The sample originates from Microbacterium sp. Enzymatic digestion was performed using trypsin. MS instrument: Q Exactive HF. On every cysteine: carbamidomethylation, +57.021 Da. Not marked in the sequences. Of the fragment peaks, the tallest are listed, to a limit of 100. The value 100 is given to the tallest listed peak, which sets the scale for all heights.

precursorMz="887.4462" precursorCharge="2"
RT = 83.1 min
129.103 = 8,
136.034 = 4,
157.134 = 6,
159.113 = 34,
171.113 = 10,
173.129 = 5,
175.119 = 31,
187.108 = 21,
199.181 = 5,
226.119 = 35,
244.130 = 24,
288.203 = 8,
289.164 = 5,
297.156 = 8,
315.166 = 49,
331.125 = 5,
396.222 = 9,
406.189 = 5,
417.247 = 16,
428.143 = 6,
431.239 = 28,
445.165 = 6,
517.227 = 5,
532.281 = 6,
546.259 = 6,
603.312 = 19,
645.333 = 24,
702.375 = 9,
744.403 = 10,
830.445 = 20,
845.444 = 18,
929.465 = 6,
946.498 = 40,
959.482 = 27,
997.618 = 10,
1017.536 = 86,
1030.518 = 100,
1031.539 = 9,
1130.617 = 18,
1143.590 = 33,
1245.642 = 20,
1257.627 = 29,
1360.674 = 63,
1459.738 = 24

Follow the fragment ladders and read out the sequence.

Neutral precursor mass: 1772.878 Da, from m/z 887.4462 at charge 2+.

y series, C-terminal residue first, counted from water plus a proton (19.018):
y1 175.119: +156.101 = R
y2 289.164: +114.045 = N
y4 431.239: +142.075 = tentatively A + A
y5 546.259: +115.020 = D
y6 645.333: +99.074 = V
y7 744.403: +99.070 = V
y8 845.444: +101.041 = T
y9 946.498: +101.054 = T
y10 1017.536: +71.038 = A
y11 1130.617: +113.081 = L/I
y12 1245.642: +115.025 = D
y13 1360.674: +115.032 = D
y14 1459.738: +99.064 = V
Going from the last y ion to the whole peptide (MH+): 314.15 = a gap that may be Q + W (this step gives no order)

b-ion ladder, read starting at the N-terminus, from a single proton (1.007):
b? 244.130: +243.123 = a gap that may be D + K, or R + S (this step gives no order)
b? 315.166: +71.036 = A
b? 929.465: +614.299 = residues left unassigned
b? 1030.518: +101.053 = T

Partial sequence: {243.123}AVDDLATTVVD{142.075}NR. Leu and Ile weigh the same, so both are written L.

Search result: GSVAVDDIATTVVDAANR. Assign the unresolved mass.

GSV accounts for the 243.123 gap (calc. 243.122).
AA accounts for the 142.075 gap (calc. 142.074).
Calculated mass 1772.890 Da; observed 1772.878 Da.

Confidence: probable, 90%
Matched peaks: 175.119: y1, 289.164: y2, 431.239: y4, 546.259: y5, 645.333: y6, 744.403: y7, 845.444: y8, 946.498: y9, 1017.536: y10, 1130.617: y11, 1245.642: y12, 1360.674: y13, 1459.738: y14, 244.130: b3, 315.166: b4, 929.465: b10, 1030.518: b11, 226.119: b3-18, 297.156: b4-18, 396.222: b5-18, 159.113: internal SV-28, 171.113: internal VA, 187.108: internal SV